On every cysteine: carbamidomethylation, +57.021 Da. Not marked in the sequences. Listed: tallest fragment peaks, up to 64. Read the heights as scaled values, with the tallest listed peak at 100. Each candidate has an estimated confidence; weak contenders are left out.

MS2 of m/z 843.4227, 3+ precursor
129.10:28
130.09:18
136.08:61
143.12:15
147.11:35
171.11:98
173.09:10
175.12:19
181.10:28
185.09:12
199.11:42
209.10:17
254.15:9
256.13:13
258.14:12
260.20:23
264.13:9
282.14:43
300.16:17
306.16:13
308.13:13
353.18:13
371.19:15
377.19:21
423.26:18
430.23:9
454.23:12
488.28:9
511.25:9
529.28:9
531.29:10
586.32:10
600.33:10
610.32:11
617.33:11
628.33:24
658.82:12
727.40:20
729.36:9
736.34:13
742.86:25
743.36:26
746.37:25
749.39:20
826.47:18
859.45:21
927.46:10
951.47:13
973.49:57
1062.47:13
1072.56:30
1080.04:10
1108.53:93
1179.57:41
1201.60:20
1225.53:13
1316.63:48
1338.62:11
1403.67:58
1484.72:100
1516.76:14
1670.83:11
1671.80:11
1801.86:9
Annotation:
mz,ion
147.11,y1 +K
260.20,y2 +L
423.26,y3 +Y
1108.53,y8
1179.57,y9 +A
1316.63,y10 +H
658.82,y10++
1484.72,y12 +PA
742.86,y12++
1670.83,y14 +SV
1801.86,y15 +M
199.11,b2 +PT
300.16,b3 +T
628.33,b7
727.40,b8 +V
129.10,y1-H2O
130.09,y1-NH3
181.10,b2-H2O
282.14,b3-H2O
353.18,b4-H2O
454.23,b5-H2O
511.25,b6-H2O
610.32,b7-H2O
927.46,b10-H2O
171.11,a2
600.33,a7
173.09,int(TA)
185.09,int(AP[Oxidation])
209.10,int(AH)
258.14,int(TGV)
306.16,int(PAH)
377.19,int(PAHA)
136.08,imm Y
743.36,y12++ isotope
Potential peptides:
1. PTTATGVVMSVPAHAP[Oxidation]FDYFYLK	99%
Mods: oxidation on P16 | Elemental formula: C119H174N26O33S | Theoretical neutral mass: 2527.2457 Da | Neutral mass: 2527.246 Da | Termini: one end was not made by the enzyme | Stretches of unproven order: P1-T2, A4-V7, S10-V11, P12-A13, P16-F20

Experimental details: The sample: organism: Metallosphaera javensis; material: whole cells; treatment: none (host monoculture). Proteins were cut into peptides with trypsin. Spectra from Orbitrap Exploris 480, fragmentation method HCD.